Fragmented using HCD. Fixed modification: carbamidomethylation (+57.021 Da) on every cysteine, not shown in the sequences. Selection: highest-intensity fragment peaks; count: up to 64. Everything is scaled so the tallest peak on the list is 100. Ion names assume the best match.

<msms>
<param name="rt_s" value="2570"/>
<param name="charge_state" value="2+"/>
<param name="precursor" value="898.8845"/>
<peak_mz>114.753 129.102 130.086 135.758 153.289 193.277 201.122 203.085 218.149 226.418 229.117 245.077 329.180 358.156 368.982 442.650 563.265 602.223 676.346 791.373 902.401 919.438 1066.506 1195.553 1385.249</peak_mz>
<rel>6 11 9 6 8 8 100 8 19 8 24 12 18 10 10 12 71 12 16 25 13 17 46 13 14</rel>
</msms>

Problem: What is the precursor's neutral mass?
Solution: With 1.00728 as the proton mass, (m/z − 1.00728) × 2 = 1795.754 Da.

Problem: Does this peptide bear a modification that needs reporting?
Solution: The answer is no.

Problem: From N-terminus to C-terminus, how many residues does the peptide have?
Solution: 15 residues in total.

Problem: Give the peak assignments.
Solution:
- 201.122: a2+
- 563.265: y5+
- 1066.506: y9+
- 791.373: y7+
- 229.117: b2+
- 218.149: y2+
- 329.180: y3-H2O+
- 919.438: y8+
- 676.346: y6+
- 1195.553: y10+
- 902.401: y8-NH3+
- 602.223: b5+
- 245.077: internal-ED
- 129.102: y1-H2O+
- 358.156: b3+
- 130.086: y1-NH3+

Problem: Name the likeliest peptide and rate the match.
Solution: DLEDEEFQDISEEAK (99%)